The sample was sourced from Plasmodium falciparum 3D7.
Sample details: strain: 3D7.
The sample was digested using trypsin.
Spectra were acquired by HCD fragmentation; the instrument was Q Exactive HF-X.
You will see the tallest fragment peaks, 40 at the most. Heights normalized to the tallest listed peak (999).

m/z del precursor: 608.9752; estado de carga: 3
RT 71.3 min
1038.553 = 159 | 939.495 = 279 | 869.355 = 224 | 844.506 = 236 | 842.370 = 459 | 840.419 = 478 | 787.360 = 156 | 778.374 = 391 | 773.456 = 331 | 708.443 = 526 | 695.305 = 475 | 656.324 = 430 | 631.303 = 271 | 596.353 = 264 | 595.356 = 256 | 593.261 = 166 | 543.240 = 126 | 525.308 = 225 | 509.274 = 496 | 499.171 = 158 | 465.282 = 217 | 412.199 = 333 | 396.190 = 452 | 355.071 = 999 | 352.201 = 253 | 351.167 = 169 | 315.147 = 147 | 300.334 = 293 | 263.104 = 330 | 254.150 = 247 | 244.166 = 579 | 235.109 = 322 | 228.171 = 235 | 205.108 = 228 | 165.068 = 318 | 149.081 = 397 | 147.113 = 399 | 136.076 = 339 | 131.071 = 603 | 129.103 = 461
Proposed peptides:
1. MPWQLMVVDEAHQLK, probability 0.99
Modified residues: none
Theoretical neutral mass: 1823.9062 Da
Precursor error: -1.4 ppm
Explained intensity: 25%
Bond coverage: 8 of 14
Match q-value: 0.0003
Protein match: Chromodomain-helicase-DNA-binding protein 1 homolog, putative (PF3D7_1023900, Q8IJG6)
Residues: 1427-1441
Taxon: Plasmodium falciparum
Residues the ladder does not order: M1-Q4, D9-E10, H12-L14
Peak identities:
1038.553 = 159 (y9) | 939.495 = 279 (y8) | 869.355 = 224 (unknown) | 844.506 = 236 (unknown) | 842.370 = 459 (unknown) | 840.419 = 478 (y7) | 787.360 = 156 (b6) | 778.374 = 391 (unknown) | 773.456 = 331 (unknown) | 708.443 = 526 (unknown) | 695.305 = 475 (unknown) | 656.324 = 430 (b5) | 631.303 = 271 (unknown) | 596.353 = 264 (y5) | 595.356 = 256 (unknown) | 593.261 = 166 (unknown) | 543.240 = 126 (b4) | 525.308 = 225 (y4) | 509.274 = 496 (unknown) | 499.171 = 158 (unknown) | 465.282 = 217 (unknown) | 412.199 = 333 (y7-NH3++) | 396.190 = 452 (unknown) | 355.071 = 999 (unknown) | 352.201 = 253 (unknown) | 351.167 = 169 (unknown) | 315.147 = 147 (unknown) | 300.334 = 293 (unknown) | 263.104 = 330 (unknown) | 254.150 = 247 (unknown) | 244.166 = 579 (unknown) | 235.109 = 322 (unknown) | 228.171 = 235 (unknown) | 205.108 = 228 (unknown) | 165.068 = 318 (unknown) | 149.081 = 397 (unknown) | 147.113 = 399 (y1) | 136.076 = 339 (unknown) | 131.071 = 603 (unknown) | 129.103 = 461 (y1-H2O)